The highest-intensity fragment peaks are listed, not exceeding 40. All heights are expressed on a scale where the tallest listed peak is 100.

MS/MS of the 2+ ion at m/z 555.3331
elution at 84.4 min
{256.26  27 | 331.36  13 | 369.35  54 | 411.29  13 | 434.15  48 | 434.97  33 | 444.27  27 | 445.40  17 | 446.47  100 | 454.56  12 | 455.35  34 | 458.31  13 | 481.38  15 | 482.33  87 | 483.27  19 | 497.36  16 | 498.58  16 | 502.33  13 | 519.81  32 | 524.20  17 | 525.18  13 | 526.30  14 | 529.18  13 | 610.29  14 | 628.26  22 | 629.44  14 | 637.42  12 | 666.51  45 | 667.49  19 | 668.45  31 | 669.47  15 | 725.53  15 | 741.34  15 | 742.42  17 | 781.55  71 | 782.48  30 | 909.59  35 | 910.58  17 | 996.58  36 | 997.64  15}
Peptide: ISQDLALIAR(+10)
Assignment confidence: 99%
Formula: C42[13C]6H86N10[15N]4O15
Calculated monoisotopic mass: 1108.6480 Da
Intensity explained: 53%
Cleavages seen: 7 of 9
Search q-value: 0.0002
Precursor neutral mass: 1108.652 Da
Ion assignments:
{256.26  27 = y2 | 331.36  13 = unassigned | 369.35  54 = y3 | 411.29  13 = unassigned | 434.15  48 = unassigned | 434.97  33 = unassigned | 444.27  27 = b4 | 445.40  17 = unassigned | 446.47  100 = unassigned | 454.56  12 = unassigned | 455.35  34 = y8++ | 458.31  13 = unassigned | 481.38  15 = unassigned | 482.33  87 = y4 | 483.27  19 = y4 iso1 | 497.36  16 = unassigned | 498.58  16 = unassigned | 502.33  13 = unassigned | 519.81  32 = unassigned | 524.20  17 = unassigned | 525.18  13 = unassigned | 526.30  14 = unassigned | 529.18  13 = unassigned | 610.29  14 = b6-H2O | 628.26  22 = b6 | 629.44  14 = unassigned | 637.42  12 = unassigned | 666.51  45 = y6 | 667.49  19 = y6 iso1 | 668.45  31 = unassigned | 669.47  15 = unassigned | 725.53  15 = unassigned | 741.34  15 = b7 | 742.42  17 = unassigned | 781.55  71 = y7 | 782.48  30 = y7 iso1 | 909.59  35 = y8 | 910.58  17 = y8 iso1 | 996.58  36 = y9 | 997.64  15 = y9 iso1}

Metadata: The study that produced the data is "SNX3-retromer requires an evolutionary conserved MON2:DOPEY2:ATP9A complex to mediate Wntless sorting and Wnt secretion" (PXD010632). In terms of species, the sample is from Homo sapiens. The sample: strain: RPE-1; material: cell lysate; extract: GFP nanotrap immunoprecipitation; silac channels: GFP (light), GFP-SNX3 (medium), GFP-SNX12 (heavy). The protein sample was treated with trypsin for digestion. Recorded with CID fragmentation (instrument: LTQ Orbitrap Velos). Fragment masses are of low resolution, good to about 0.5 m/z.